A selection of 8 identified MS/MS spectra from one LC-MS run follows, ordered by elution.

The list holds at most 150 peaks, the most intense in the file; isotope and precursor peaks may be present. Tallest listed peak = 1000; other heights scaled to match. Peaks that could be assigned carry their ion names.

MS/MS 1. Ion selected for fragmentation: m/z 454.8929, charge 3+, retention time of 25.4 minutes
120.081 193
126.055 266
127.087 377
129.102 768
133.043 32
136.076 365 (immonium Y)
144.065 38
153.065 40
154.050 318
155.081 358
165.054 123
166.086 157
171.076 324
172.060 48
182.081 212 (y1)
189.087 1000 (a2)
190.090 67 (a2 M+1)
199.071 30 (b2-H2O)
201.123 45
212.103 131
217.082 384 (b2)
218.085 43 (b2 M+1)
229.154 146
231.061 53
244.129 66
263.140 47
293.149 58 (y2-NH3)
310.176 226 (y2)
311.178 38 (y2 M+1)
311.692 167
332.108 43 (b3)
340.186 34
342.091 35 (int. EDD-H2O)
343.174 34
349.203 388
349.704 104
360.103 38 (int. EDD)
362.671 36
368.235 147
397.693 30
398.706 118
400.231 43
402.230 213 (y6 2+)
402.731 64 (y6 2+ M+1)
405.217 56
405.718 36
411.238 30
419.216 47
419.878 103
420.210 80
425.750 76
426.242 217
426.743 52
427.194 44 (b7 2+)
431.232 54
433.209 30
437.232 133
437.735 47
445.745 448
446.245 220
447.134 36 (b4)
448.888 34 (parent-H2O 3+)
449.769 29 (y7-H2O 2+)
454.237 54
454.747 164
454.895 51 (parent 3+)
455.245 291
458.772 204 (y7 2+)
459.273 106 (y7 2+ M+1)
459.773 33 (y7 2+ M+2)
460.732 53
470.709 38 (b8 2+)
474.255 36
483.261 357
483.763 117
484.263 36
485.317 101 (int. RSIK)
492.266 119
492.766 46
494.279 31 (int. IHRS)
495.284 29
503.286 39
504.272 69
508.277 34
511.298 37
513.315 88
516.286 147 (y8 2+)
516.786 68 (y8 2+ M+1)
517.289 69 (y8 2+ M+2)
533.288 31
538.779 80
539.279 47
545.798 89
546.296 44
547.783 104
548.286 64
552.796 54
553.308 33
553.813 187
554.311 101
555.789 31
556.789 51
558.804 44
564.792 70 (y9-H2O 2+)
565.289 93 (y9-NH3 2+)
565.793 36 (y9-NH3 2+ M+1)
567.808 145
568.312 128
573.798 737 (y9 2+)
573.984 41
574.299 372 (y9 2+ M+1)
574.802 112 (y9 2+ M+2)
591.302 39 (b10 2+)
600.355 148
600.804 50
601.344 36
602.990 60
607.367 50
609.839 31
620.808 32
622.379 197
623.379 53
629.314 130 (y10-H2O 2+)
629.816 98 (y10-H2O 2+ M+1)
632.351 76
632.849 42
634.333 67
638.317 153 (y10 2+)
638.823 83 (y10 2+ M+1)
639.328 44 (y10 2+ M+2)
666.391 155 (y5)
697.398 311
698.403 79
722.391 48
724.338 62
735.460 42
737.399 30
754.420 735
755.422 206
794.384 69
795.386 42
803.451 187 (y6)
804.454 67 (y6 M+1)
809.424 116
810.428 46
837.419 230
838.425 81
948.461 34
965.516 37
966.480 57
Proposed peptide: SEDDIHRSIKY (prob. 99%)
Mods: none; Share of listed intensity explained: 34%

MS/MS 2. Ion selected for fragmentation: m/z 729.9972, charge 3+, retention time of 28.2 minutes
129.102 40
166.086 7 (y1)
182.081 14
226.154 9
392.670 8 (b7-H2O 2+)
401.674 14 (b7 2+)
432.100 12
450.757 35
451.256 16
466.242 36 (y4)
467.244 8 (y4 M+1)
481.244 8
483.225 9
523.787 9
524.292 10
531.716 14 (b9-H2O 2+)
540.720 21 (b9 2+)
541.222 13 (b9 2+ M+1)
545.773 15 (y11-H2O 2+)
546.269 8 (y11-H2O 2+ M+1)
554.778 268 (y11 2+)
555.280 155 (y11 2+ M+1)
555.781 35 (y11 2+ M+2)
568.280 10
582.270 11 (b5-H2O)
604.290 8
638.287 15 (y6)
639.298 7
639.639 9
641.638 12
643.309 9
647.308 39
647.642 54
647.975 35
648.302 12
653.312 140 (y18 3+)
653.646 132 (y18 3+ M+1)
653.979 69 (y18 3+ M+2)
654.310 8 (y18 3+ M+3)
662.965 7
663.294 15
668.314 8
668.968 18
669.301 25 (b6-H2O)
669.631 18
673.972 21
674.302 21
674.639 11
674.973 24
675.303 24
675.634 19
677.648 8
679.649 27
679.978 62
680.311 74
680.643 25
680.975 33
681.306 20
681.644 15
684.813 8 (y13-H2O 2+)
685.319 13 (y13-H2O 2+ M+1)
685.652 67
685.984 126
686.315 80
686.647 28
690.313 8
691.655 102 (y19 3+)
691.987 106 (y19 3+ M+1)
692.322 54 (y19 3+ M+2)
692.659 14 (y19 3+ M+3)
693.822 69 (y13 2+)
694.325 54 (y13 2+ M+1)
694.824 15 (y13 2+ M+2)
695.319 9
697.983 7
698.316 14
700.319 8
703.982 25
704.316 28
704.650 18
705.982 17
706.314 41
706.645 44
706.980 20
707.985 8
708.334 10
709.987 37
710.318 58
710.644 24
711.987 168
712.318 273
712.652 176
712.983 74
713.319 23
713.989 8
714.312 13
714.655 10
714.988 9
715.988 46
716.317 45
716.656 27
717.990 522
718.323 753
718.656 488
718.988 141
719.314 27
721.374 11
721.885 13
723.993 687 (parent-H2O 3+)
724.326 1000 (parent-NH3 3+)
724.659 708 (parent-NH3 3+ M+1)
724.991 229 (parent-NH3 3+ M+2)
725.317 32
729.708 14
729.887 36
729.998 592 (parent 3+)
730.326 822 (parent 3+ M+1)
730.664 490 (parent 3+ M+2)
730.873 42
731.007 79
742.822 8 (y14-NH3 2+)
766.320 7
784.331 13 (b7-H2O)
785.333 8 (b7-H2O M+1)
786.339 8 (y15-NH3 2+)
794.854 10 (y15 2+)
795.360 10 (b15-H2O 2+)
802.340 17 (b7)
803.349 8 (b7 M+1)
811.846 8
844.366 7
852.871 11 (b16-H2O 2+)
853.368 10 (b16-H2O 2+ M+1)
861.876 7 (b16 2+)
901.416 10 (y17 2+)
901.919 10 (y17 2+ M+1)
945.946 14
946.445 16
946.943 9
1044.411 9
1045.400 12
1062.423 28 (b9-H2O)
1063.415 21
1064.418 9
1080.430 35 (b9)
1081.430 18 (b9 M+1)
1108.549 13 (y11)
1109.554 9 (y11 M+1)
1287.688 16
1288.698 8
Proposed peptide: DDRGRSDYDGIGSRGDRSGF (prob. 90%)
Mods: none; Share of listed intensity explained: 57%

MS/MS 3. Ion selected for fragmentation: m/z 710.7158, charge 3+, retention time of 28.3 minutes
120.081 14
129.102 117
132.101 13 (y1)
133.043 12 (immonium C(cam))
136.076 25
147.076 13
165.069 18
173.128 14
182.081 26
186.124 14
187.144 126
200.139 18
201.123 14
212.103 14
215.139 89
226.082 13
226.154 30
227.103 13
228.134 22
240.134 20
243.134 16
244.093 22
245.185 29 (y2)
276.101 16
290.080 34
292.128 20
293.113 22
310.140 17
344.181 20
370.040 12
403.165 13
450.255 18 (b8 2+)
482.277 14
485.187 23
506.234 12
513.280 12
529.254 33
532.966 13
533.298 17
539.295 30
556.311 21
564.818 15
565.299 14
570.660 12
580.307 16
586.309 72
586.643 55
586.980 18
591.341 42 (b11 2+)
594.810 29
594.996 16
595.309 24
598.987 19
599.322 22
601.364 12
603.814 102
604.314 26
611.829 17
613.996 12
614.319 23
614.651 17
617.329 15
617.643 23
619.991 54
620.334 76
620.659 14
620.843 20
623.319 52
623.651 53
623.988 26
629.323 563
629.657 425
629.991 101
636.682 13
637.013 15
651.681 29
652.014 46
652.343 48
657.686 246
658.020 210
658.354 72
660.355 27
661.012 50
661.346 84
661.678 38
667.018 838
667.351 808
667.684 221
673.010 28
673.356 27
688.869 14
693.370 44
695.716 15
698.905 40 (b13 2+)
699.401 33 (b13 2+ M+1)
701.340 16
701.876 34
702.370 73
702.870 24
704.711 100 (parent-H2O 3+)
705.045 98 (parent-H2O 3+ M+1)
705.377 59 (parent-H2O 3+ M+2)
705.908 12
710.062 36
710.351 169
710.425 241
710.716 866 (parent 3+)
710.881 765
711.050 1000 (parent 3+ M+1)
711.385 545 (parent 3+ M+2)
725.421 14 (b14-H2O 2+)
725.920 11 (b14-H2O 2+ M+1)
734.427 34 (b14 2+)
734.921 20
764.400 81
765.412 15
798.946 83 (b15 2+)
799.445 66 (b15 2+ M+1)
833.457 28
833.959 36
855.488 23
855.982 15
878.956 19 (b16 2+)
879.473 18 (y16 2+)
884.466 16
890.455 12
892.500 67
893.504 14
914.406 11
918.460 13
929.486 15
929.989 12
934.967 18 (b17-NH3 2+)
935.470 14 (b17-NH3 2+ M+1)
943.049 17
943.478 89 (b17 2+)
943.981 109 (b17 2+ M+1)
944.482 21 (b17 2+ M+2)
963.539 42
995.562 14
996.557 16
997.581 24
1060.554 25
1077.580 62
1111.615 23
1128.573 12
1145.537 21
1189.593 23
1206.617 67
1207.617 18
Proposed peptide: SERIRGTVGPKSKAEC(cam)EIL (prob. 90%)
Mods: carbamidomethylation on C16; Share of listed intensity explained: 30%

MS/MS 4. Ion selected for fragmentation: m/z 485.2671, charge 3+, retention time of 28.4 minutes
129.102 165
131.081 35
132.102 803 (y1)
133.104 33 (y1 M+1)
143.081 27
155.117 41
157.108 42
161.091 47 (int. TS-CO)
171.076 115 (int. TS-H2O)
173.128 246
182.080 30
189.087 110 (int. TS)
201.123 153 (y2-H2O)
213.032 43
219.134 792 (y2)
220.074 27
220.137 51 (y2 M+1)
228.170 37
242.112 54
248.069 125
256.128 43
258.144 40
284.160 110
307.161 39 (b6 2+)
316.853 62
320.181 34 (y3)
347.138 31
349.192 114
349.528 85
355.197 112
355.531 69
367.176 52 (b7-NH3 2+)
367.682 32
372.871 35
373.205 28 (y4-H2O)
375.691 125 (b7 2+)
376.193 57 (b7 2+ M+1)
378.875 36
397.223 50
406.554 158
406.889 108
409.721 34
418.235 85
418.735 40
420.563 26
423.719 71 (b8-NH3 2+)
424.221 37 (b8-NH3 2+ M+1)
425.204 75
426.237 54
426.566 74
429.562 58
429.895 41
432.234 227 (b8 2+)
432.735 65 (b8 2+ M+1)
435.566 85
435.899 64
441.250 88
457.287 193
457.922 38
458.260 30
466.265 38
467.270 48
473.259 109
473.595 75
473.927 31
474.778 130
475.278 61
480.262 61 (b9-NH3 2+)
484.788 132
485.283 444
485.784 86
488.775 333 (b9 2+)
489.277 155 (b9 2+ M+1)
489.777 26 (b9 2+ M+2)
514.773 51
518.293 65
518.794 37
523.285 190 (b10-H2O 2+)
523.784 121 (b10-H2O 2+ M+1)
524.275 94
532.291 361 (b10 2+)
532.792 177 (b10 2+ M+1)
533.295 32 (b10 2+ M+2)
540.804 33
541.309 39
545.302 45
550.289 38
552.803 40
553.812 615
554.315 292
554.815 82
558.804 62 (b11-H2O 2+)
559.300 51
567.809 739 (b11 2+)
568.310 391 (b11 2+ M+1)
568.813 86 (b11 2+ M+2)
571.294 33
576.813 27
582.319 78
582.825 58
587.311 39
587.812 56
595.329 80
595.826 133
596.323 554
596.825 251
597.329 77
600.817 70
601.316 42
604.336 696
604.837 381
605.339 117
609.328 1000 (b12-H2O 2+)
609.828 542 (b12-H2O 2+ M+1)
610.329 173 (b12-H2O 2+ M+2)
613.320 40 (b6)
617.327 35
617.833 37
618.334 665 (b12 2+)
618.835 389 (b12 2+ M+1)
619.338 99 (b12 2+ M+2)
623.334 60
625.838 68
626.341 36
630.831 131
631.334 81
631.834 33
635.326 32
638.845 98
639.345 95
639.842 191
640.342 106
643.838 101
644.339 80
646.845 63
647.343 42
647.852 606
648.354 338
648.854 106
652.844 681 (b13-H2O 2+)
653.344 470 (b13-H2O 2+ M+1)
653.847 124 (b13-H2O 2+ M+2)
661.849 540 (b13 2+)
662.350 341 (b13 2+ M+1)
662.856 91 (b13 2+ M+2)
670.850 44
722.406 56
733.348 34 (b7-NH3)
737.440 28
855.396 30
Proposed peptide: REGGGRHIISATSL (prob. 99%)
Mods: none; Share of listed intensity explained: 50%

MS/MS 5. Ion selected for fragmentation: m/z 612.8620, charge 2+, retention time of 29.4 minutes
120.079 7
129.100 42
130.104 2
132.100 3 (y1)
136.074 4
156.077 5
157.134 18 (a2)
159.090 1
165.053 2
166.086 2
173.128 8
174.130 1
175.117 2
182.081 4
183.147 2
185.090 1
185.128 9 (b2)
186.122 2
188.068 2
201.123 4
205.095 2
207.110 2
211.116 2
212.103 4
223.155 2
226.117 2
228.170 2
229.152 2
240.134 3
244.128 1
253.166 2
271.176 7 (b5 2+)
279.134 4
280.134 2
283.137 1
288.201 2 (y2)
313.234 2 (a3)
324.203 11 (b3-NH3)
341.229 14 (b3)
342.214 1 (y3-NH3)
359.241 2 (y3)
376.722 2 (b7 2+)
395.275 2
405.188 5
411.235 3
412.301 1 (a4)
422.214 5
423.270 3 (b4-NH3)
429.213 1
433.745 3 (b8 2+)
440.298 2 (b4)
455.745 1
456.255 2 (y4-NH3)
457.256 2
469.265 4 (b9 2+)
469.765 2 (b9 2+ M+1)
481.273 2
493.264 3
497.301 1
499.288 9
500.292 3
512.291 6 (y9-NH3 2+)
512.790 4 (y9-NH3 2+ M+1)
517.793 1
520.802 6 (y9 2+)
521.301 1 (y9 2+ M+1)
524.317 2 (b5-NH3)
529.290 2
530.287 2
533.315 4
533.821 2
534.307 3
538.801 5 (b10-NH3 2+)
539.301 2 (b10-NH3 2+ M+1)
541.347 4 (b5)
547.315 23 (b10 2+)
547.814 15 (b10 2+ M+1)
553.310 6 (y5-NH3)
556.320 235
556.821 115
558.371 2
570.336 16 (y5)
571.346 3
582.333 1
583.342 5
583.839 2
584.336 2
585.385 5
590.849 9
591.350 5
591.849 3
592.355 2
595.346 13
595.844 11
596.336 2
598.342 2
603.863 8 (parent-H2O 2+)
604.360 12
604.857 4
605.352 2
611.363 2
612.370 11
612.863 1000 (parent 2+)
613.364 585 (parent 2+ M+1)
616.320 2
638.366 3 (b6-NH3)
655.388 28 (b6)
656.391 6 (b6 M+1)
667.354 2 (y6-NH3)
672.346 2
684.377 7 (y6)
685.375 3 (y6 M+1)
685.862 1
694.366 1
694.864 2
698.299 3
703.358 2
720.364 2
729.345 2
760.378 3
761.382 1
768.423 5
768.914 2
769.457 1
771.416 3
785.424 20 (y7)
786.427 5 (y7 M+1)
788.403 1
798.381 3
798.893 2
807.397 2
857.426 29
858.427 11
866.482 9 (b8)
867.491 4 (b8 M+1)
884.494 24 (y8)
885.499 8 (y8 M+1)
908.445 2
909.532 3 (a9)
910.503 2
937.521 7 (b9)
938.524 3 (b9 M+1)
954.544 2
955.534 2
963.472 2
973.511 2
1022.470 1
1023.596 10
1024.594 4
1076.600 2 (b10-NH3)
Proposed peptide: AIRVTNPNARL (prob. 99%)
Mods: none; Share of listed intensity explained: 72%

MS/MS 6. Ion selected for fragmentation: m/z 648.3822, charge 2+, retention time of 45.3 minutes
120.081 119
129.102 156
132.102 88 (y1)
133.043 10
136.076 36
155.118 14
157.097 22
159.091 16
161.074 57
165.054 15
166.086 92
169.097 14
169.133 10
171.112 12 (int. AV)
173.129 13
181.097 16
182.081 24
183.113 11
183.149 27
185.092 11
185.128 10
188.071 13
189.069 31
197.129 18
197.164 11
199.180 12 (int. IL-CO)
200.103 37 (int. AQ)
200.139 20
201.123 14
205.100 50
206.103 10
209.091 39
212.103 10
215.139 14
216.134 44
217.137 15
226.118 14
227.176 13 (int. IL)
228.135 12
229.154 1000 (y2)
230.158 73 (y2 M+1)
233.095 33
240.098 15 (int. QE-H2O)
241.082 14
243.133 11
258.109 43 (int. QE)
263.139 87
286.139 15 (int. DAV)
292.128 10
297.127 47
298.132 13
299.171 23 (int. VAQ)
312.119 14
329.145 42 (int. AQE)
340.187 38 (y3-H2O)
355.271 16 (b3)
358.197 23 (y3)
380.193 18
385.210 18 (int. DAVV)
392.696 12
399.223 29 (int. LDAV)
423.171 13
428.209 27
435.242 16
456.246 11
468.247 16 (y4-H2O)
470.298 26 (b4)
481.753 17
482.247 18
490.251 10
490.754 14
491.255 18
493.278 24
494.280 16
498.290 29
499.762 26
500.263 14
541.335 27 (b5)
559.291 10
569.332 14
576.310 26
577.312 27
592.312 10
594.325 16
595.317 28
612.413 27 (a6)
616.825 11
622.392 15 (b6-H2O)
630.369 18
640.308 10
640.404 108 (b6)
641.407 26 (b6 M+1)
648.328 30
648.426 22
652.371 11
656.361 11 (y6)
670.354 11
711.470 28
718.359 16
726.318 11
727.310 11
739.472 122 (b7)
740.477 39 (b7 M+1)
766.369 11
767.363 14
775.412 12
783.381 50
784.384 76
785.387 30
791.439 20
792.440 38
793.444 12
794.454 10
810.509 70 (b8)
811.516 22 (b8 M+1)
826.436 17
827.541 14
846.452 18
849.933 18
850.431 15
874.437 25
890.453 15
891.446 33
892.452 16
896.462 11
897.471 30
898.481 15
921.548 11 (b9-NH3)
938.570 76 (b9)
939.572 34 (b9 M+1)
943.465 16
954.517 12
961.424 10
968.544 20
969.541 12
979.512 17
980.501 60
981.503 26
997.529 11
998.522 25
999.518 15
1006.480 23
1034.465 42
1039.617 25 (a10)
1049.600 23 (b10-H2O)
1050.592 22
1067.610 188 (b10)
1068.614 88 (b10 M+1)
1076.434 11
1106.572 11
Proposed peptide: KILDAVVAQEPL (prob. 99%)
Mods: none; Share of listed intensity explained: 48%

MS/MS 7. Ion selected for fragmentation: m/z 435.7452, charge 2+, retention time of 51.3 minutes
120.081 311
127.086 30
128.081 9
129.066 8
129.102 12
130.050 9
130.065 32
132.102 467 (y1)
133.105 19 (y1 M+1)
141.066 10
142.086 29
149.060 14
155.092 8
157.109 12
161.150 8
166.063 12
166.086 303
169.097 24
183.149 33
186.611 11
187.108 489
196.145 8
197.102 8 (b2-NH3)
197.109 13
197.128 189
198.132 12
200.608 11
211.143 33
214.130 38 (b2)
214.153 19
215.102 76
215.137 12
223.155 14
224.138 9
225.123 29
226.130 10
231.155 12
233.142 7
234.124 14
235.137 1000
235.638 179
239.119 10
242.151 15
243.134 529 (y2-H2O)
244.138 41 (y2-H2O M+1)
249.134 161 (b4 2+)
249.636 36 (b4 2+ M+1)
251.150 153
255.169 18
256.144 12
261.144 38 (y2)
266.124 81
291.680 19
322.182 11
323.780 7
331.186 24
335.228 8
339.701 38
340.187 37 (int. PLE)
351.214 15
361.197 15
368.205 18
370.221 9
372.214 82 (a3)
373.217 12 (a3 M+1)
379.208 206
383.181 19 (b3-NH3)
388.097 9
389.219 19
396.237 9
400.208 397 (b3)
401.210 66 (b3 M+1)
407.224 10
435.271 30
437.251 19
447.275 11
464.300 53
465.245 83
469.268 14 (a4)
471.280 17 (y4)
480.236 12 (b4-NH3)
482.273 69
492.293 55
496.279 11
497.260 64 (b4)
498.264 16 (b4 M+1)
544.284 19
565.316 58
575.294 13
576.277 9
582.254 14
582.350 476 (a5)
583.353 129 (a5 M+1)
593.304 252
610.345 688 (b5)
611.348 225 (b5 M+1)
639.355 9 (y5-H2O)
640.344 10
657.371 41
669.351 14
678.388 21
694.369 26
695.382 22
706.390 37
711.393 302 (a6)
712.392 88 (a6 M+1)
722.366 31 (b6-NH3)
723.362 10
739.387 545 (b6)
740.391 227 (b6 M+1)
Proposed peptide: RGWPLEL (prob. 99%)
Mods: none; Share of listed intensity explained: 51%

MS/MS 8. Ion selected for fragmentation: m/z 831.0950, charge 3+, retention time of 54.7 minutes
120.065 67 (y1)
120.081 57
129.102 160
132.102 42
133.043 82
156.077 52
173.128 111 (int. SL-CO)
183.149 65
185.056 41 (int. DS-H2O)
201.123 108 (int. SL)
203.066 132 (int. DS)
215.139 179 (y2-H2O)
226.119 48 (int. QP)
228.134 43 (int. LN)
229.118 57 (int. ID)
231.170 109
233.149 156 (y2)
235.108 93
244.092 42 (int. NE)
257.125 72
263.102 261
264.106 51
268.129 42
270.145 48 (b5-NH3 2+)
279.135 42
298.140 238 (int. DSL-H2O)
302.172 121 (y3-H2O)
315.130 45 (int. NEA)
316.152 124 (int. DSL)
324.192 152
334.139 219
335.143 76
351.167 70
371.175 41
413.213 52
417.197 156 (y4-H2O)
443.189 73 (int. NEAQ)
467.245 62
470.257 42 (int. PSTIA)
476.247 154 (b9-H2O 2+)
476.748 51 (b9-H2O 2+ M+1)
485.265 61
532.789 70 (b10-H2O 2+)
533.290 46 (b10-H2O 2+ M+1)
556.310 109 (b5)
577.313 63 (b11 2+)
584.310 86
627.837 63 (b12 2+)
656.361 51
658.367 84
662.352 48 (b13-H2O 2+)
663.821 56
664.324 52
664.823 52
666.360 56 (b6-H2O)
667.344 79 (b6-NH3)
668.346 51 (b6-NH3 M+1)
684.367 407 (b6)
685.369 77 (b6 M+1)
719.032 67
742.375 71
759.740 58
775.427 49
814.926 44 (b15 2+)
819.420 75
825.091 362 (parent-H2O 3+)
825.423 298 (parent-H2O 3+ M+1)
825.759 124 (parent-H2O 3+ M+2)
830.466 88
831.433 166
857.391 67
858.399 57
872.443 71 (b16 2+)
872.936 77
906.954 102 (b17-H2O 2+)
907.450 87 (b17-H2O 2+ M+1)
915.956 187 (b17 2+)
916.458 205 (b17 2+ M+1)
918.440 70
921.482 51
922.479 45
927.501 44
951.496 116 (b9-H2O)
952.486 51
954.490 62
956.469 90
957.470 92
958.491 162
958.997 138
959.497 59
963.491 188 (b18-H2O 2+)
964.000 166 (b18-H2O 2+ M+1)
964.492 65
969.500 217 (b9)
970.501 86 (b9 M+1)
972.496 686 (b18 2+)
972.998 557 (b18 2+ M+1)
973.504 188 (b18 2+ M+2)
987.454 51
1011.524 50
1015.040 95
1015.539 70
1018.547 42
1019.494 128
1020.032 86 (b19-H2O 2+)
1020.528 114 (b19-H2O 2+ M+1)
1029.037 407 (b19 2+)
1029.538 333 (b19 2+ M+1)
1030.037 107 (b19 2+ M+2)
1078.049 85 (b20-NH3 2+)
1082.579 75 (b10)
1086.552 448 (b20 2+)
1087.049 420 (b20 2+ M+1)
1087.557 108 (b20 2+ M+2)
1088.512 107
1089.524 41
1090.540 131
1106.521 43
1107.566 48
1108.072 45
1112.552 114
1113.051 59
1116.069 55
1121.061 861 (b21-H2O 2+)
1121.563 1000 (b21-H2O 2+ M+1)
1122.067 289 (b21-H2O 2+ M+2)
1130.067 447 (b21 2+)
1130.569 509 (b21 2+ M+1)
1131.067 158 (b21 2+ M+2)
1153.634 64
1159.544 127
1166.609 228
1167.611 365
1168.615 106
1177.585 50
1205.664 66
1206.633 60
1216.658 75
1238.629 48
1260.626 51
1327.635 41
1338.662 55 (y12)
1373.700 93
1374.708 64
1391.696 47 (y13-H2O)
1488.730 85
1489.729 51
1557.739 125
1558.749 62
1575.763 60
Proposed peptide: KLNEAQPSTIATSMRDSLIDSLT (prob. 99%)
Mods: none; Share of listed intensity explained: 64%

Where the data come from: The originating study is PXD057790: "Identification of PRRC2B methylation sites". The sample originates from Homo sapiens. The sample: strain: HEK 293T; extract: chymotrypsin digest. Cleaved with chymotrypsin. Instrument and fragmentation method: Q Exactive, HCD.